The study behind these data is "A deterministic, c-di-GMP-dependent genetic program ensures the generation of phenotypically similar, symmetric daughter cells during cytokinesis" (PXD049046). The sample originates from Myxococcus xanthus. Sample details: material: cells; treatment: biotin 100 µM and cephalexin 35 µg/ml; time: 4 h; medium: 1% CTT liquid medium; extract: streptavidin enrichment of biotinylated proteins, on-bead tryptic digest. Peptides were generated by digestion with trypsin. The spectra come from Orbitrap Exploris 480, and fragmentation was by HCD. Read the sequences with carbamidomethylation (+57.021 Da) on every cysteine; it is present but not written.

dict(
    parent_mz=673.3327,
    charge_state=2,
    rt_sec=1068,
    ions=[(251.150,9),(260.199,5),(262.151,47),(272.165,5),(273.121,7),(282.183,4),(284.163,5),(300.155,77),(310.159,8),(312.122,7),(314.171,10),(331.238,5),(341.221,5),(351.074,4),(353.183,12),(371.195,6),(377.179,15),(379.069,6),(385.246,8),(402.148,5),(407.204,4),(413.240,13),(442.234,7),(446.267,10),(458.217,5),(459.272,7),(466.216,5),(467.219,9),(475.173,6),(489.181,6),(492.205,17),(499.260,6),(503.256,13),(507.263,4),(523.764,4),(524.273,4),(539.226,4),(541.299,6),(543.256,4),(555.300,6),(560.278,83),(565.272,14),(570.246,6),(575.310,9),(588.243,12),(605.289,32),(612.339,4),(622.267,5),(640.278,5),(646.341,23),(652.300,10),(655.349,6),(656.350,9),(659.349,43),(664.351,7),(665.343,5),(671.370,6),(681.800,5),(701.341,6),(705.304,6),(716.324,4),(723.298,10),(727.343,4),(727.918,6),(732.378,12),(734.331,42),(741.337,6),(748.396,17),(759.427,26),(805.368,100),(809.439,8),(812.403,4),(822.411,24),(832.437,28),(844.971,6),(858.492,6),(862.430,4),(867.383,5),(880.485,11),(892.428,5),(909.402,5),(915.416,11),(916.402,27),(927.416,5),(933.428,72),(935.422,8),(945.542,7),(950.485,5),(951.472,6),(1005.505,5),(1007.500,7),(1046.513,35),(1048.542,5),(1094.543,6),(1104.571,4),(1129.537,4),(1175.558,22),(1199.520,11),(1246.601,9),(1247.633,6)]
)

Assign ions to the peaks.
| m/z | ion |
|---|---|
| 805.37 | y7 |
| 300.16 | b3 |
| 933.43 | y8 |
| 262.15 | y2 |
| 734.33 | y6 |
| 1046.51 | y9 |
| 605.29 | y5 |
| 916.40 | y8-NH3 |
| 1175.56 | y10 |
| 492.21 | y4 |
| 377.18 | y3 |
| 413.24 | b4 |
| 353.18 | int. ELQ-H2O |
| 915.42 | y8-H2O |
| 314.17 | int. AEL |
| 467.22 | y8 2+ |
| 1246.60 | y11 |
| 385.25 | a4 |
| 442.23 | int. AELQ |
| 951.47 | b9-H2O |
| 541.30 | b5 |
| 371.20 | int. ELQ |
| 475.17 | y4-NH3 |
| 458.22 | y8-H2O 2+ |
| 272.17 | a3 |
| 612.34 | b6 |
| 524.27 | b5-NH3 |
| 716.32 | y6-H2O |
| 523.76 | y9 2+ |

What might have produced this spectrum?
VAELQAELDDSR
Est. probability: 99%

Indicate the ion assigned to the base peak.
The m/z 805.368 peak is y7, meaning the last 7 residues (AELDDSR), charge 1+.